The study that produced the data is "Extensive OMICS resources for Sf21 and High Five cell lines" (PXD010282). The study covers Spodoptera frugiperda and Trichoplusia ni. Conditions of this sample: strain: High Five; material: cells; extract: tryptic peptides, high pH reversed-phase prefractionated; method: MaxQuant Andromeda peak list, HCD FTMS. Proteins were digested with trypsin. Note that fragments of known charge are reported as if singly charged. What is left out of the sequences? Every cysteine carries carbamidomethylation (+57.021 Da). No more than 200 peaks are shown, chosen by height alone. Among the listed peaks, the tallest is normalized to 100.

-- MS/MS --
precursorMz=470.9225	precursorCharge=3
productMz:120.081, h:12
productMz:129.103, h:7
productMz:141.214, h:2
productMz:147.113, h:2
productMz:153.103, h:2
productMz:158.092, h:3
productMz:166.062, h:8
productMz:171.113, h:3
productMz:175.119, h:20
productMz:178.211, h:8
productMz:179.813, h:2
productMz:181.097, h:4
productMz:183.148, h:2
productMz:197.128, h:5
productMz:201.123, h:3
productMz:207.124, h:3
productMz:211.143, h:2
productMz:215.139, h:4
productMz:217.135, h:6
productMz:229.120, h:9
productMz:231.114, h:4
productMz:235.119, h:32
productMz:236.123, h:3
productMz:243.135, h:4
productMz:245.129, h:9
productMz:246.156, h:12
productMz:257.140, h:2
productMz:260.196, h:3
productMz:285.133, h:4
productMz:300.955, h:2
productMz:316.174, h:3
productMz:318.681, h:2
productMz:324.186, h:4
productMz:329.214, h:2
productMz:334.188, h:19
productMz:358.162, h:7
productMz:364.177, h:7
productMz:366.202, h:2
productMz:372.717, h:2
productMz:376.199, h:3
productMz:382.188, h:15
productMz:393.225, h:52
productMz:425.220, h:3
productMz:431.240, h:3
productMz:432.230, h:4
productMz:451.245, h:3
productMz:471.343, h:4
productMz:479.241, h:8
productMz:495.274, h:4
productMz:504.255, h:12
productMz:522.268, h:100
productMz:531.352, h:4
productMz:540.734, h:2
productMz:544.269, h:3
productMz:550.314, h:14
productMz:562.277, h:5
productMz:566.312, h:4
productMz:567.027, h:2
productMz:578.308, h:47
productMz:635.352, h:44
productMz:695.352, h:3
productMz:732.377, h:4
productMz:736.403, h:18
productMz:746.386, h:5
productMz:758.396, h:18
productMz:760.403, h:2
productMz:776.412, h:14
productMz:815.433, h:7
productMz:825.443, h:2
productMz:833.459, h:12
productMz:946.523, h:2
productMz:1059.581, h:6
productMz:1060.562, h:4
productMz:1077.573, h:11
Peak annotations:
ion	m/z
y1 +R	175.119
y2 +A	246.156
y3 +F	393.225
y4 +E	522.268
y5 +L	635.352
y6 +T	736.403
y7 +P	833.459
y9 +PF	1077.573
b2 +VP	197.128
b3 +H	334.188
b4 +P	431.240
b5 +F	578.308
b7 +PT	776.412
y1-NH3	158.092
y3-NH3	376.199
y4-H2O	504.255
y7-H2O	815.433
b3-H2O	316.174
b7-H2O	758.396
a5	550.314
internal PH-CO	207.124
internal TL	215.139
internal PF-CO	217.135
internal PH	235.119
internal LE	243.135
internal PF	245.129
internal HPF	382.188
internal PHPF	479.241
F immonium	120.081
internal PH 13C	236.123
Leading candidate: VPHPFPTLEFAR
Confidence: firm
Modifications: none; Elemental formula: C68H99N17O16; Error: +0.1 ppm; Cleavages seen: 10 of 11; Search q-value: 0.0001; Source protein: Thymidylate synthase (LOC113508501, A0A7E5X405); Measured neutral mass: 1409.746 Da